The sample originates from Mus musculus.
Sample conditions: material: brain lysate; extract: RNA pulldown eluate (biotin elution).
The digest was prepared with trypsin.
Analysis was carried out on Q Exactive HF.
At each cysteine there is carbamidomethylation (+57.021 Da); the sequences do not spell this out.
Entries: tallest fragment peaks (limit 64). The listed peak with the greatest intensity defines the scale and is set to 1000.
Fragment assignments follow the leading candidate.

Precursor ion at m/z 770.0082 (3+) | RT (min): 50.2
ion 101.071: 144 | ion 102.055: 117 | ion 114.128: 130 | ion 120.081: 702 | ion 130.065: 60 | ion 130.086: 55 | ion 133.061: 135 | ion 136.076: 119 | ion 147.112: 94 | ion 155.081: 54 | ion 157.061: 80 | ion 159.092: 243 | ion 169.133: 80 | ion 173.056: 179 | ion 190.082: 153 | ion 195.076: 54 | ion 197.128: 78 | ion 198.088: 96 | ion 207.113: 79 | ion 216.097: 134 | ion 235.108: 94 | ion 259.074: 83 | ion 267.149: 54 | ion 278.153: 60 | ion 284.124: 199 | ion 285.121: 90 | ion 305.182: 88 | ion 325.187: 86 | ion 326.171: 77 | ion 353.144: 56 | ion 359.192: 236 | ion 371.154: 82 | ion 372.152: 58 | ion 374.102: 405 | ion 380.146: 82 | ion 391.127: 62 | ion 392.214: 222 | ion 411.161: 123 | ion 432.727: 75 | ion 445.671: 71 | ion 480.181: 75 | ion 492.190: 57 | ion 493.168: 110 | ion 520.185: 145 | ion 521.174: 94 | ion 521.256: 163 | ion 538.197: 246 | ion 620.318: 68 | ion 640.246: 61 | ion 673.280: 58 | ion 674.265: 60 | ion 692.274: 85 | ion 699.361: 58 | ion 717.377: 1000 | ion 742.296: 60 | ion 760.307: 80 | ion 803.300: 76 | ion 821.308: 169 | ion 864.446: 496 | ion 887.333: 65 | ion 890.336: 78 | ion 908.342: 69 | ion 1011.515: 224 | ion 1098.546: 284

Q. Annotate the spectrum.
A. 101.071 a1; 102.055 imm E; 120.081 imm F; 130.086 y1-17; 147.112 y1; 155.081 int(PG); 169.133 int(PV-28); 197.128 int(PV); 198.088 int(SQ-18); 207.113 int(SF-28); 216.097 int(SQ); 235.108 int(SF); 259.074 b2-17; 284.124 int(PGE); 305.182 y3; 326.171 int(PVE); 359.192 y7^2; 371.154 int(PGES); 374.102 b3-17; 391.127 b3; 392.214 y4; 432.727 y8^2; 520.185 b4-18; 521.174 b4-17; 521.256 y5; 538.197 b4; 620.318 y6; 674.265 b6-18; 692.274 b6; 699.361 y7-18; 717.377 y7; 803.300 b7-18; 821.308 b7; 864.446 y8; 890.336 b8-18; 908.342 b8; 1011.515 y9; 1098.546 y10

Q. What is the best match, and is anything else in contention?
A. QM[Oxidation]DFPGESSSQSFFPVESGTK
Estimated confidence: 99%
Close rivals: nothing close

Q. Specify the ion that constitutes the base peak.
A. m/z 717.377 represents y7, namely the last 7 residues (PVESGTK), charge 1+.

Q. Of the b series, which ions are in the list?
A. b3, b4, b6, b7 and b8.